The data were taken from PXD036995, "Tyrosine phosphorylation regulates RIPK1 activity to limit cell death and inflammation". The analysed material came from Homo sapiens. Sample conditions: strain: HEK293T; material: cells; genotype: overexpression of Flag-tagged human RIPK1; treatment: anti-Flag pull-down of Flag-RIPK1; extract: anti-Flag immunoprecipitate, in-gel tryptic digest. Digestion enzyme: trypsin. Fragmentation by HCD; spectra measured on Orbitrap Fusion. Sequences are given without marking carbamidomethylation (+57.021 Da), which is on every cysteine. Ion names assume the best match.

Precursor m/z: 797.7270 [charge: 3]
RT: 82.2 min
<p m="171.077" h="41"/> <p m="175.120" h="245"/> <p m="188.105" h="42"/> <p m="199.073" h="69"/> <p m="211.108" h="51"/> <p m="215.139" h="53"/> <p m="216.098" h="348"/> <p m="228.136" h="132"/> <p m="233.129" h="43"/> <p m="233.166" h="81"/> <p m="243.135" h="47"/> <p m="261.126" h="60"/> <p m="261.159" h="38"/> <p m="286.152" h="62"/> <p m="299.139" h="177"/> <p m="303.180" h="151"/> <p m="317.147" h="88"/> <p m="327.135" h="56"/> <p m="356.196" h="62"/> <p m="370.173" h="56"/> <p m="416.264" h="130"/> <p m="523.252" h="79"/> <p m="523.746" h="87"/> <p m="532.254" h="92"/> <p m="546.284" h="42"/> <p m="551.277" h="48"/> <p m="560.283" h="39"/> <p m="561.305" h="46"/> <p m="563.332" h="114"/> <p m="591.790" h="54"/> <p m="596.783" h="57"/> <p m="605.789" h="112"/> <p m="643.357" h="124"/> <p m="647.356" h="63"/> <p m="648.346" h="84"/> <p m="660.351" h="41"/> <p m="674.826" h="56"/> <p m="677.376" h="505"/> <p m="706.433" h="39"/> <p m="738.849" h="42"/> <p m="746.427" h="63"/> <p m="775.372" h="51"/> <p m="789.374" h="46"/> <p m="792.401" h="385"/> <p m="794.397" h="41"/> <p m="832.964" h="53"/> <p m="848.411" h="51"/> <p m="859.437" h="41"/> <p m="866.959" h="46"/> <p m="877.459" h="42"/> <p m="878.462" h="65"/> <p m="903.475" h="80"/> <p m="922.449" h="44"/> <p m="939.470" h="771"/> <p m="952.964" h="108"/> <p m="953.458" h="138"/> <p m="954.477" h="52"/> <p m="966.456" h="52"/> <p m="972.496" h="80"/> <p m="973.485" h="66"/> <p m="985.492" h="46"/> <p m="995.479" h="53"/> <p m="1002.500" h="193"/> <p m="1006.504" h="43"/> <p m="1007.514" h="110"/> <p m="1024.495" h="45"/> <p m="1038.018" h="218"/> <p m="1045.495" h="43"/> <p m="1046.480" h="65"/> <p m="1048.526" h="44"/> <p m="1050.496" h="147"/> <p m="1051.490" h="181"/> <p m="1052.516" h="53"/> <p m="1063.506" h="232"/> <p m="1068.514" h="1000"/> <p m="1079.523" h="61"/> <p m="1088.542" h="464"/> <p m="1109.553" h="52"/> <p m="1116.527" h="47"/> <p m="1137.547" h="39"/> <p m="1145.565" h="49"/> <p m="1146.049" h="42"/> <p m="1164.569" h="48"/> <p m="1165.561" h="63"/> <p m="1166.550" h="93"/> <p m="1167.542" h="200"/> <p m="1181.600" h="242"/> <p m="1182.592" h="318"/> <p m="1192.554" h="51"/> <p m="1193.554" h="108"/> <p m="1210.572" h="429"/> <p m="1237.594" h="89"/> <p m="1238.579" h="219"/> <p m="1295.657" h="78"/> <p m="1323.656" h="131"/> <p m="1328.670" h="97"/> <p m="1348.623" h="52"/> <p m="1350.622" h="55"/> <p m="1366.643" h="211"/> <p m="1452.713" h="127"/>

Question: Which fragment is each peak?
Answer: y1 +R 175.120, y2 +Q 303.180, y3 +I 416.264, y4 +F 563.332, y5 +N 677.376, y6 +D 792.401, y7 +F 939.470, y8 +E 1068.514, y9 +I 1181.600, y10 +F 1328.670, y14^2+ 952.964, y15^2+ +V 1002.500, y16^2+ +A 1038.018, y17^2+ +T 1088.542, y18^2+ +N 1145.565, b2 +TN 216.098, b3 +T 317.147, b6 +AVR 643.357, b8 +PY 903.475, b9 +C 1063.506, b9^2+ 532.254, b10 +F 1210.572, b10^2+ 605.789, b11 +I 1323.656, b12 +E 1452.713, y2-NH3 286.152, y5-NH3 660.351, y6-NH3 775.372, y7-NH3 922.449, y8-H2O 1050.496, y8-NH3 1051.490, y9-NH3 1164.569, b2-NH3 199.073, b3-H2O 299.139, b4-H2O 370.173, b9-H2O 1045.495, b9-NH3 1046.480, b9-H2O^2+ 523.252, b9-NH3^2+ 523.746, b10-H2O 1192.554, b10-NH3 1193.554, b10-H2O^2+ 596.783, a2 188.105, a11 1295.657, internal IE-CO 215.139, internal PY-CO 233.129, internal FI-CO 233.166, internal IE 243.135, internal PY 261.126, internal FI 261.159, y14^2+ 13C 953.458

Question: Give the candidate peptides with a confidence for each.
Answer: TNTAVRPYCFIEFDNFIQR 99%
Likely interfering peptide: VQQACEMVMDILR [z=2] - b2 228.136, b3 356.196, y5 647.356, y6 746.427, y8 1006.504, y9 1166.550